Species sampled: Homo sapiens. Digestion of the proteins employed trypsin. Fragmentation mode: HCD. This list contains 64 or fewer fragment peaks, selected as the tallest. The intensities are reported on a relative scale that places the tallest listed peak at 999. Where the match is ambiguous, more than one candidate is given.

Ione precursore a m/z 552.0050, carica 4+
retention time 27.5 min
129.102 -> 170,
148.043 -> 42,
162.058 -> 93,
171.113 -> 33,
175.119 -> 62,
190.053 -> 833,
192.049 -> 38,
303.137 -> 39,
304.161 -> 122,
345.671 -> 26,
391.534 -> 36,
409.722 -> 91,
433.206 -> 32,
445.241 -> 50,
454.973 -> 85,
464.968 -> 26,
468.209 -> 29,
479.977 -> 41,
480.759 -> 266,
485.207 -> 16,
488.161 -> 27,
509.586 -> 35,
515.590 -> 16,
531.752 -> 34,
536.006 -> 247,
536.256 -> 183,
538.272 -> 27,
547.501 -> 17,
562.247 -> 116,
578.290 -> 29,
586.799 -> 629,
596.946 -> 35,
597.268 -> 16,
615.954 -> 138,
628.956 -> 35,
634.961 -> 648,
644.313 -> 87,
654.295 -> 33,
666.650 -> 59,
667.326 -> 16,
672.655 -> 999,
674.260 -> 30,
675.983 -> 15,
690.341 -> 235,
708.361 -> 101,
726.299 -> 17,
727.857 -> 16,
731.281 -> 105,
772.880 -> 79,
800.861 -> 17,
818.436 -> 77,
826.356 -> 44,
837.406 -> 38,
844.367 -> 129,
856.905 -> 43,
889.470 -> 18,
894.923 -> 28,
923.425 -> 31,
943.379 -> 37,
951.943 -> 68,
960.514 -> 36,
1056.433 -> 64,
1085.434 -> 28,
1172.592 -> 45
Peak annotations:
162.06  a1
171.11  int(LG)
175.12  y1
190.05  b1
303.14  b2
304.16  y2
345.67  y5++
391.53  y10+++
409.72  y6++
433.21  y3
445.24  y7++
468.21  b5-CH4SO
480.76  y8++
515.59  y13+++
536.01  precursor-CH4SO++++
536.26  precursor-CH4SO++++ M+1
538.27  y9++
547.50  precursor-H2O++++
562.25  y4
578.29  y10-NH3++
586.80  y10++
596.95  y15+++
615.95  y16+++
634.96  y17+++
644.31  y11++
672.66  y18+++
690.34  y5
708.36  y12++
726.30  b7-CH4SO
772.88  y13++
818.44  y6
837.41  y14++
889.47  y7
894.92  y15++
923.43  y16++
951.94  y17++
960.51  y8
1172.59  y10
Proposed sequence: (ac)-M(ox)LGGDEEKDPDAAKKEEER (confidence 99%)
Modifications: acetylation on the N-terminus and oxidation on M1; Precursor mass error: +0.3 ppm; Intensity explained: 82%; Source protein: Complexin-1 (CPLX1, O14810); Residues: 19-37